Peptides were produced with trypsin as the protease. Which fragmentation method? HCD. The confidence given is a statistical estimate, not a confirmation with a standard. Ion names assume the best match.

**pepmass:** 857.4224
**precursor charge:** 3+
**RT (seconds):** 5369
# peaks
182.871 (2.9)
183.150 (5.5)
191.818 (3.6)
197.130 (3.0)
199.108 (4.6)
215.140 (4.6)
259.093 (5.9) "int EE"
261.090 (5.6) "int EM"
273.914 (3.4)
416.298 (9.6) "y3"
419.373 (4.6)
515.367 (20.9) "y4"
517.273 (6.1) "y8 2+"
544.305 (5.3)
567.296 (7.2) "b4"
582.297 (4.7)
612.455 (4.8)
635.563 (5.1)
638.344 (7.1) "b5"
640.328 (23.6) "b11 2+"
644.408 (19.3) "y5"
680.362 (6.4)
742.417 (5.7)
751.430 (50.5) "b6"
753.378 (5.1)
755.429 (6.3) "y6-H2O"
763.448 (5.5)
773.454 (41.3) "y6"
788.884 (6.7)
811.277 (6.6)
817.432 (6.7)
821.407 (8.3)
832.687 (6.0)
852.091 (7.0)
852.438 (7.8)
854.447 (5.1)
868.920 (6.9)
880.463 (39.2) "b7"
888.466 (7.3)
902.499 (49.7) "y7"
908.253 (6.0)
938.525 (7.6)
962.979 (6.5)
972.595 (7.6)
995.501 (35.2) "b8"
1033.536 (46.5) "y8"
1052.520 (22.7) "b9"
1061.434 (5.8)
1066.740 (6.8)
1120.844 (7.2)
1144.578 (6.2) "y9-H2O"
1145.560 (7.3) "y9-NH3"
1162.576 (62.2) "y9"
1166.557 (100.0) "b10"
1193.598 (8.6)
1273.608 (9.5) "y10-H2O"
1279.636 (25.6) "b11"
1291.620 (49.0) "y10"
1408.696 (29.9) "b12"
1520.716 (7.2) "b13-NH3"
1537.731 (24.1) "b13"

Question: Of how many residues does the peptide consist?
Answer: Its length is 21 residues.

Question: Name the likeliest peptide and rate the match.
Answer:
1. (pyro)-QWLRAIEDGNLEEMEEEVRLK | 99%

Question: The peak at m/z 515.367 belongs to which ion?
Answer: At m/z 515.367 the ion is y4, which denotes the last 4 residues (VRLK), charge 1+.

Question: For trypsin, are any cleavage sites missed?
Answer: Yes, 2; the enzyme did not cut after R4 and R19.

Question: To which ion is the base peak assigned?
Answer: mz=1166.557; ion=b10; description=the first 10 residues (QWLRAIEDGN), charge 1+